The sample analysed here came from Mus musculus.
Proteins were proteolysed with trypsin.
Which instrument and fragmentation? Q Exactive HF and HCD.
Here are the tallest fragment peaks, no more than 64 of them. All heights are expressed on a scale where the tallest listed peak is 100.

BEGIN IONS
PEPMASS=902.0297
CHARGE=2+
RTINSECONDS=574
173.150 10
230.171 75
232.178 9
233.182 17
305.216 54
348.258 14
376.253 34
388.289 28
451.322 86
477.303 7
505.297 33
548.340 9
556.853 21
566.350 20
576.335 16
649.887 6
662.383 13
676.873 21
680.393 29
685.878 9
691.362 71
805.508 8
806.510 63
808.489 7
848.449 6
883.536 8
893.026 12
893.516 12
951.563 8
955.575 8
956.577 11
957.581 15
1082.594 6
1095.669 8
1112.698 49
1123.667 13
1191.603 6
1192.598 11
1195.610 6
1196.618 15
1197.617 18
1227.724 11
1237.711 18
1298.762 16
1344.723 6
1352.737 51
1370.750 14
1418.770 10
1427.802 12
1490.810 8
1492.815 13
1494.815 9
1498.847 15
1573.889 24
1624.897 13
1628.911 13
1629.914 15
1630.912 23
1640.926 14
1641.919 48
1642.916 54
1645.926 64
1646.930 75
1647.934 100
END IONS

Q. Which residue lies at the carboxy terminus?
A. Lysine, written K.

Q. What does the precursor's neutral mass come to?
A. It is 1802.045 Da, since (m/z − 1.00728) × 2 gives that value.

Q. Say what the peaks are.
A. 451.322 is y1; 566.350 is y2; 680.393 is y3; 1112.698 is y4; 556.853 is y4++; 1227.724 is y5; 1298.762 is y6; 649.887 is y6++; 1427.802 is y7; 376.253 is b1; 505.297 is b2; 576.335 is b3; 691.362 is b4; 1123.667 is b5; 1237.711 is b6; 1352.737 is b7; 676.873 is b7++; 662.383 is y3-H2O; 1095.669 is y4-NH3; 348.258 is a1; 477.303 is a2; 548.340 is a3; 893.026 is prec-H2O++; 893.516 is prec-NH3++; 305.216 is tag ion

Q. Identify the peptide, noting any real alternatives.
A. [+304.2071]-AEADK[+304.2071]NDK[+304.2071]
Est. probability: 0.99
Runners-up: none in contention

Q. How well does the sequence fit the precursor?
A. Expected m/z 902.0251; deviation +5.1 ppm.

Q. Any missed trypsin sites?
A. Cleavage was missed after K5, for a total of 1.